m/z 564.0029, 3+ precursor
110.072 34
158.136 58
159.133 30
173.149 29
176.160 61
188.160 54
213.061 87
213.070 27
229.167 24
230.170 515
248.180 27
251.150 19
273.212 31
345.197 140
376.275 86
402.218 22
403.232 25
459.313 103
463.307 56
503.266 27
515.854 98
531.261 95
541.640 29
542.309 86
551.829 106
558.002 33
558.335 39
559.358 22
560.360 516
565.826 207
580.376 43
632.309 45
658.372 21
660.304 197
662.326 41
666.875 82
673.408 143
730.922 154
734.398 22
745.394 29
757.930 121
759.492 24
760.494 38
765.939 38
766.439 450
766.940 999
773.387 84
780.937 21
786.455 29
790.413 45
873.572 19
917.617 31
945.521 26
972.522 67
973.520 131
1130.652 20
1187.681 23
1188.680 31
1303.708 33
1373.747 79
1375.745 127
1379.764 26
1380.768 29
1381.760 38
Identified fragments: 376.275 (y1), 463.307 (y2), 560.360 (y3), 917.617 (y4), 459.313 (y4^2+), 515.854 (y5^2+), 580.376 (y6^2+), 673.408 (y8^2+), 345.197 (b1), 402.218 (b2), 531.261 (b3), 660.304 (b4), 773.387 (b5), 1130.652 (b6), 565.826 (b6^2+), 503.266 (a3), 632.309 (a4), 745.394 (a5), 558.002 (precursor-18^3+), 230.170 (cleaved tag), 558.335 (precursor-18^3+ M+1)
First choice: [TMT6plex]-DGEEIK[TMT6plex]PSK[TMT6plex]
Confidence in the match: confident
Next best: n/a
Formula: C66[13C]12H131N14[15N]3O23
Matched intensity: 42%
Backbone bonds with an ion: 8 of 8
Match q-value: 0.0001
Protein match: Titin (TTN, A0A5F5PKC5)
Taxon: Equus caballus
Residues the ladder does not order: none

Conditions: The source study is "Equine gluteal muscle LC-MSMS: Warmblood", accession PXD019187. This one is from Equus caballus. Digestion: trypsin. Note that the instrument was Q Exactive HF.